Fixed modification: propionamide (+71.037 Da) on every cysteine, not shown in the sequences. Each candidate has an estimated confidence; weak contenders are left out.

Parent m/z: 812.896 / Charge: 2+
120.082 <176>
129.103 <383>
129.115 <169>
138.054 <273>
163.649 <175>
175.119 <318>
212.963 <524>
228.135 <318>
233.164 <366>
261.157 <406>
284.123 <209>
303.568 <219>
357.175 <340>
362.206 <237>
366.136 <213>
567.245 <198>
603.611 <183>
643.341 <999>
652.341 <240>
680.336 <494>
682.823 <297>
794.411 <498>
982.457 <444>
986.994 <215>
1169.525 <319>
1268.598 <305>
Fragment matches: y6+ = 643.341 | b8+ = 982.457 | b2+ = 261.157 | y1-H2O+ = 129.103 | a2+ = 233.164 | b12++ = 682.823 | b3+ = 362.206 | internal-PGE = 284.123 | F immonium = 120.082
Suggested sequence: FLTFKDDDPGEVNK
Confidence in the match: highly likely
Mods: none
Molecular formula: C73H109N17O25
Monoisotopic mass: 1623.7781 Da
Intensity explained: 41%
Cleavages seen: 4 of 13
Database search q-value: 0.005
Protein's organism: Bos taurus
Precursor neutral mass: 1623.777 Da
Order not shown by the fragments: F1-L2, F4-D8, P9-V12, N13-K14

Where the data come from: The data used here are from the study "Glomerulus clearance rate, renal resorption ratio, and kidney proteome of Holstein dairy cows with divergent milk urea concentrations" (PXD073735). Sample organism: Bos taurus. Conditions of this sample: strain: German Holstein; material: kidney cortex and medulla; medium: total mixed ration, 15% crude protein. Enzyme: trypsin. Run on Q Exactive HF.